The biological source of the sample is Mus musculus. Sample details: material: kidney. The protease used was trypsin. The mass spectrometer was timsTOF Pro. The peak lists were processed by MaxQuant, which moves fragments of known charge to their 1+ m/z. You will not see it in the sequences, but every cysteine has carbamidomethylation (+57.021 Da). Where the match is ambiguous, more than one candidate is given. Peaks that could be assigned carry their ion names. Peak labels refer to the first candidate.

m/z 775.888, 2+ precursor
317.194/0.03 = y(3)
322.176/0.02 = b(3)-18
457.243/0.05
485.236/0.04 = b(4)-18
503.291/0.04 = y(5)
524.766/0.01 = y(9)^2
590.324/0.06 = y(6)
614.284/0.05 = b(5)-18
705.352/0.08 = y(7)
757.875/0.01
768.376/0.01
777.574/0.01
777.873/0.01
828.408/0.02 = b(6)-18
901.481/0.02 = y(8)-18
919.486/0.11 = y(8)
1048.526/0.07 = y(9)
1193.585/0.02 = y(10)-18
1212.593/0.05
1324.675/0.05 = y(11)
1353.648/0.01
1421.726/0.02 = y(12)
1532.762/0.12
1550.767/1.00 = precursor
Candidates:
1) EPLYEK[+86.0368]DSSVAAR (prob. 0.90)
Mods: hydroxyisobutyrylation on K6
Elemental formula: C67H107N17O25
Monoisotopic mass: 1549.7624 Da
Share of listed intensity explained: 85%
Bond coverage: 8 of 12
Protein: Cleavage and polyadenylation specificity factor subunit 5 (Nudt21, Q9CQF3)
Residues: 51-63
Species: Mus musculus
Order not fixed by the main ion series: L3-Y4, S9-V10, A11-R13